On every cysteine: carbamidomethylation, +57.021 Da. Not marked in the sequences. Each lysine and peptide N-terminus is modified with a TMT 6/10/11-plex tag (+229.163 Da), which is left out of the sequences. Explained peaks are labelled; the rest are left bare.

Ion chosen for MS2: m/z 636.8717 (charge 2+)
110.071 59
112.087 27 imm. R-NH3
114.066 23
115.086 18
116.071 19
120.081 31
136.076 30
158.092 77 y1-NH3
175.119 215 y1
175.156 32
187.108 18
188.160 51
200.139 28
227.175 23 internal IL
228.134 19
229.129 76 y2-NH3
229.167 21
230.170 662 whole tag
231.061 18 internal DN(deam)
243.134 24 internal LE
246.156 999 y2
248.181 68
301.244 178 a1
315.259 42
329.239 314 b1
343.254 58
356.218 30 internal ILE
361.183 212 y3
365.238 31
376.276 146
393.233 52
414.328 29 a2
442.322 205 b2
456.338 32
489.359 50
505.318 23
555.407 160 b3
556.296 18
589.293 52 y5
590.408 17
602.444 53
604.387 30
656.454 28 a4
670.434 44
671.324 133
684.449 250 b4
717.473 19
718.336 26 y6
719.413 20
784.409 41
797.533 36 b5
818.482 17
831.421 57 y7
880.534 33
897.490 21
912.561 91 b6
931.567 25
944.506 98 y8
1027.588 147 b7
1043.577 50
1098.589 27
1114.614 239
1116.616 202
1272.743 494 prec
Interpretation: VILEIDN(deam)AR (99%)
Modifications: deamidation on N7
Molecular formula: C53[13C]4H98N13[15N]O18
Calculated monoisotopic mass: 1271.7288 Da
Mass error: +0.0 ppm
Matched intensity: 71%
Bond coverage: 8 of 8
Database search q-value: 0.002
Precursor neutral mass: 1271.729 Da
Order not fixed by the main ion series: none

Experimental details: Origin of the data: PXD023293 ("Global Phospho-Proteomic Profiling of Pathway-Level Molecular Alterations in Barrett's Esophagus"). Organism of origin: Homo sapiens. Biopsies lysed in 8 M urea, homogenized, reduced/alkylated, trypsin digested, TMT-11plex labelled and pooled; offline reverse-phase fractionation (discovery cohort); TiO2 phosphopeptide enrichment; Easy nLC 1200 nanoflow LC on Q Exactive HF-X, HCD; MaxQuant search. Protein digestion was performed with trypsin. Data acquired on Q Exactive HF-X. Fragments with a clear isotope pattern were recalculated as singly charged ions.